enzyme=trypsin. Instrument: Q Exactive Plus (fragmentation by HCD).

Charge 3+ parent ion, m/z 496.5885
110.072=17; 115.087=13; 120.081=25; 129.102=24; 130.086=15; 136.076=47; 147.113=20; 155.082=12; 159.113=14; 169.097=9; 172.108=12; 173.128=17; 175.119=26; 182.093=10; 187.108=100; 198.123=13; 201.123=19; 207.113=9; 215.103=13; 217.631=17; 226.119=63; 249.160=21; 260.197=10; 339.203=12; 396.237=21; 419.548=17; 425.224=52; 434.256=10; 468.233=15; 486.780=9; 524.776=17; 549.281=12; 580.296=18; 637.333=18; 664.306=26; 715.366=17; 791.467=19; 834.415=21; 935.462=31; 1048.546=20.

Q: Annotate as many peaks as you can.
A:
m/z 175.119: y1
m/z 434.256: y3
m/z 217.631: y3++
m/z 549.281: y4
m/z 664.306: y5
m/z 834.415: y7
m/z 935.462: y8
m/z 468.233: y8++
m/z 1048.546: y9
m/z 524.776: y9++
m/z 637.333: y11++
m/z 425.224: y11+++
m/z 215.103: b2
m/z 580.296: y10-NH3++
m/z 187.108: a2
m/z 198.123: internal PQ-CO
m/z 226.119: internal PQ
m/z 339.203: internal PQI

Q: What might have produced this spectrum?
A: DVPQITGIDDMKR (0.99)